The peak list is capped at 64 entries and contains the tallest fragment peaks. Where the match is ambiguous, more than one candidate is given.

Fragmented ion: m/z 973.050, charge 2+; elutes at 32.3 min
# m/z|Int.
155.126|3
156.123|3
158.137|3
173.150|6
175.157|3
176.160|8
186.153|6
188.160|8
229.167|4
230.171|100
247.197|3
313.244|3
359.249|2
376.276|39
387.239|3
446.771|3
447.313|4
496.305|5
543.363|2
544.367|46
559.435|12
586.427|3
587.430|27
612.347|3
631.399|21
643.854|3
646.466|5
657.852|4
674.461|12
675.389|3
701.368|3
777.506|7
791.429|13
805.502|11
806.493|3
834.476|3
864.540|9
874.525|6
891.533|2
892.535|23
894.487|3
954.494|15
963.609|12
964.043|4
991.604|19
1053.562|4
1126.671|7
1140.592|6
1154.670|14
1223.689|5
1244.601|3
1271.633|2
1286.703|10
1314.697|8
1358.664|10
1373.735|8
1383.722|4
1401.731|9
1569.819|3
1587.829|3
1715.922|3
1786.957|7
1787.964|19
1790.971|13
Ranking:
1. (tmt)-K(tmt)SMSVYC(cam)SPAK(tmt) 99%
Molecular formula: C77[13C]12H148N17[15N]3O23S2; Intensity explained: 79%; Backbone bonds with an ion: 10 of 10; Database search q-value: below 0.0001; From protein: Sarcoplasmic/endoplasmic reticulum calcium ATPase 1 (Atp2a1, Q8R429); Protein positions: 492-502; Measured neutral mass: 1944.085 Da
Annotated peaks: {"whole tag": 230.171, "y(1)-NH3": 359.249, "y(1)": 376.276, "y(2)": 447.313, "b(5)++": 496.305, "y(3)": 544.367, "a(1)": 559.435, "b(1)": 587.430, "y(4)": 631.399, "a(2)": 646.466, "b(7)++": 657.852, "b(2)": 674.461, "b(8)++": 701.368, "a(3)": 777.506, "y(5)": 791.429, "b(3)": 805.502, "a(4)": 864.540, "b(4)-H2O": 874.525, "b(4)": 892.535, "y(6)": 954.494, "a(5)": 963.609, "p-H2O++": 964.043, "b(5)": 991.604, "y(7)": 1053.562, "a(6)": 1126.671, "y(8)": 1140.592, "b(6)": 1154.670, "y(9)": 1271.633, "a(7)": 1286.703, "b(7)": 1314.697, "y(10)": 1358.664, "a(8)": 1373.735, "b(8)-H2O": 1383.722, "b(8)": 1401.731, "b(10)": 1569.819}

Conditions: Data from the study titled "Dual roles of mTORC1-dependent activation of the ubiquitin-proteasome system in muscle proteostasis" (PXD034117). The sample was obtained from Mus musculus. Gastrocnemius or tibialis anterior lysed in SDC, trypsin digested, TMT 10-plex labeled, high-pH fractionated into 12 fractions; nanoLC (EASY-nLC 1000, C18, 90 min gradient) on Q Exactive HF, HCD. The sample: material: skeletal muscle. Digestion of the proteins employed trypsin. What were the spectra measured on? Q Exactive HF.